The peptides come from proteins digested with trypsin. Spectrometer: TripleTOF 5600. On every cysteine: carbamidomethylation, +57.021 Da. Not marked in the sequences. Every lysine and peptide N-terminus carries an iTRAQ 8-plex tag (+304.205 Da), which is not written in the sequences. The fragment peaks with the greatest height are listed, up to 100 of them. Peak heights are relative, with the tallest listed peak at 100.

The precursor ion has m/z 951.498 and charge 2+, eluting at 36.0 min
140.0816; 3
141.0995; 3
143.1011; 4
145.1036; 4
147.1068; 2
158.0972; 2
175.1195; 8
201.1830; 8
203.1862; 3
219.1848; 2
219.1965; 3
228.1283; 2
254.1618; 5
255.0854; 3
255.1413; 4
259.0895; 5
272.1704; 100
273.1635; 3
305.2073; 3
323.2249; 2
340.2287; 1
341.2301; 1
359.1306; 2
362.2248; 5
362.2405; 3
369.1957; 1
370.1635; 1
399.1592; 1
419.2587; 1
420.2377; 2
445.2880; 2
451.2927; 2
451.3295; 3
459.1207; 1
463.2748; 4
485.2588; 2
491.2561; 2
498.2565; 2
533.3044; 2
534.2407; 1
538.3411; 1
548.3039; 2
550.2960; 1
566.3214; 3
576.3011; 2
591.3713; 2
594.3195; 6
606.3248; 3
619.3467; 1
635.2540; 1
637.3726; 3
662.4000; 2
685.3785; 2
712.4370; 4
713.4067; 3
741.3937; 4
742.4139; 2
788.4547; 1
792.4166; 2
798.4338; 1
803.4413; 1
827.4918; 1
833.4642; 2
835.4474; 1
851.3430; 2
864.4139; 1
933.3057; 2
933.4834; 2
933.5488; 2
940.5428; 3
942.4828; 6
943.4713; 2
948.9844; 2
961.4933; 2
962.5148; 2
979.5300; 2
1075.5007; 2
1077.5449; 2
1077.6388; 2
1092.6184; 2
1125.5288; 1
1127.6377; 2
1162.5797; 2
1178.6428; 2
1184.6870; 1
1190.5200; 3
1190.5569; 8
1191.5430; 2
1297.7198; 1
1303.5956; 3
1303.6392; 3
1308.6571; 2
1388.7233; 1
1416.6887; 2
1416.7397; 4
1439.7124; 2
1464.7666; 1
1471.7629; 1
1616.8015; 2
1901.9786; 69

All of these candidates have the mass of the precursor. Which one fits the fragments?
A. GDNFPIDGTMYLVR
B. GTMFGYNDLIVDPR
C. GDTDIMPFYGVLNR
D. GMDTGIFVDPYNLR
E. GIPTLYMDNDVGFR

(B)
Ion types: b and y; matched: 2 for A, 14 for B, 2 for C, 2 for D and 2 for E.

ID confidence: 0.99
Fragment assignments: 175.1195 -> y1, 254.1618 -> y2-H2O, 255.1413 -> y2-NH3, 272.1704 -> y2, 362.2405 -> b1, 463.2748 -> b2, 566.3214 -> a3, 576.3011 -> b3-H2O, 594.3195 -> b3, 712.4370 -> y6, 741.3937 -> b4, 933.4834 -> a6, 942.4828 -> parent-H2O^2, 943.4713 -> b6-H2O, 961.4933 -> b6, 1075.5007 -> b7, 1190.5569 -> b8, 1303.6392 -> b9, 1308.6571 -> y11, 1388.7233 -> a10, 1416.6887 -> b10, 1439.7124 -> y12, 1901.9786 -> parent